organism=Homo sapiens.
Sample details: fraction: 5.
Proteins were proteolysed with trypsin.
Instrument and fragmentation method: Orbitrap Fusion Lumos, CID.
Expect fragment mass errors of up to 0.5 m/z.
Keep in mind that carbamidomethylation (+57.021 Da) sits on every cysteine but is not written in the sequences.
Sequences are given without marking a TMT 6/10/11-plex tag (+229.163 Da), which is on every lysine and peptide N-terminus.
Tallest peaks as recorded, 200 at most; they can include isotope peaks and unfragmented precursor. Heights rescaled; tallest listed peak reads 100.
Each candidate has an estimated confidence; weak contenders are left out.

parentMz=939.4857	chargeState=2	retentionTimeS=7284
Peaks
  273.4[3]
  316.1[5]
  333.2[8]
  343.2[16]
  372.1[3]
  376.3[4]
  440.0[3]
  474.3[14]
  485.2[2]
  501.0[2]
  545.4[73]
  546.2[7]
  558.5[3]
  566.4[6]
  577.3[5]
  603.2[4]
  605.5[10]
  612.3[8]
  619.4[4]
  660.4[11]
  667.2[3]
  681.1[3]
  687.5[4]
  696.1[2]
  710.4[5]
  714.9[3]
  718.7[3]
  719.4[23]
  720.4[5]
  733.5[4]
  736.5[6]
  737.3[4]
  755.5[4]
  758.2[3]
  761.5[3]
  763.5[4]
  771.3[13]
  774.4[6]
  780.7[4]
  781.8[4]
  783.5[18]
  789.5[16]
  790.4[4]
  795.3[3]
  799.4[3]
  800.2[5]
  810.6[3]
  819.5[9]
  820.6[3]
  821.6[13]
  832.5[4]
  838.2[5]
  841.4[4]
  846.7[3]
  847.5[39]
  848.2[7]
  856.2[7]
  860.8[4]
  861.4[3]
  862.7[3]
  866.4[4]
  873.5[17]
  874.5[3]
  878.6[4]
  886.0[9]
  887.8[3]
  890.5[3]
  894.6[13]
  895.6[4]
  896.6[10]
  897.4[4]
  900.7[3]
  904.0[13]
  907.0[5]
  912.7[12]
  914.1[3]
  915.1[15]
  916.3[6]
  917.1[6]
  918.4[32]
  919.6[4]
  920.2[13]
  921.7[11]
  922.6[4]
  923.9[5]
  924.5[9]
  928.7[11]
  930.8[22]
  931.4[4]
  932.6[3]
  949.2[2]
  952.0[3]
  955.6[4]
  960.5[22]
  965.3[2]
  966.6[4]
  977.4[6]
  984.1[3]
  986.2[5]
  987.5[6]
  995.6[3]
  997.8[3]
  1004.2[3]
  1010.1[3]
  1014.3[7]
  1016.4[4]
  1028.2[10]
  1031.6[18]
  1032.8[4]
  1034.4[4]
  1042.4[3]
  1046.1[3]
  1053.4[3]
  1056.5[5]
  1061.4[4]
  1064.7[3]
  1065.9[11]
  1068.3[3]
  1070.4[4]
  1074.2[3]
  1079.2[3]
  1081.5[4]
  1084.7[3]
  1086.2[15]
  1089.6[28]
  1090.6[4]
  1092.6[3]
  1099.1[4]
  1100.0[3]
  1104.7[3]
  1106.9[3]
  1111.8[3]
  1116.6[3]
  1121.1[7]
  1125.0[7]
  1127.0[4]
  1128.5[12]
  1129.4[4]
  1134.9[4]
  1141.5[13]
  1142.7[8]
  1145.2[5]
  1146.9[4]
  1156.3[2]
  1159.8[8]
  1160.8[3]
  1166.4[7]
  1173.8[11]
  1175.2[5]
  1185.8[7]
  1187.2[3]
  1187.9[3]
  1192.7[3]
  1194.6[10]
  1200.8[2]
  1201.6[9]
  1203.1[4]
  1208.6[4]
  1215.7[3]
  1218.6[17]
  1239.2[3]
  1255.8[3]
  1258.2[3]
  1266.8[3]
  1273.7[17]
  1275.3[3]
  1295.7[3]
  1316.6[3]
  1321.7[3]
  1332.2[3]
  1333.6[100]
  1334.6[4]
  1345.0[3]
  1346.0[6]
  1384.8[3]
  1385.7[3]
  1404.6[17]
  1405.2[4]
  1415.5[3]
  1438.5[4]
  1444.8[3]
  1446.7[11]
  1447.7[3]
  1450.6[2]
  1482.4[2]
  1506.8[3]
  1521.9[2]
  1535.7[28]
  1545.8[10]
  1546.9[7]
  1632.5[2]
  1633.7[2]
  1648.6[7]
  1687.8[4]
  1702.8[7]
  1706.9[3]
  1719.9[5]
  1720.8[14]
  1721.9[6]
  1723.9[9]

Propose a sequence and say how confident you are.
- LMMNQLEEDLVSAR [very strong, 99%]

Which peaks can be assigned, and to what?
{"333.2": "y3", "343.2": "b1", "474.3": "b2", "545.4": "y5", "546.2": "y5+i", "577.3": "a3", "660.4": "y6", "719.4": "b4", "720.4": "b4+i", "771.3": "y7-H2O", "789.5": "y7", "790.4": "y7+i", "819.5": "a5", "847.5": "b5", "918.4": "y8", "919.6": "y8+i", "930.8": "p-H2O^2", "960.5": "b6", "1031.6": "y9", "1089.6": "b7", "1090.6": "b7+i", "1141.5": "y10-H2O", "1142.7": "y10-H2O+i", "1201.6": "b8-NH3", "1218.6": "b8", "1273.7": "y11", "1316.6": "b9-NH3", "1333.6": "b9", "1334.6": "b9+i", "1404.6": "y12", "1446.7": "b10", "1447.7": "b10+i", "1535.7": "y13", "1545.8": "b11", "1546.9": "b11+i"}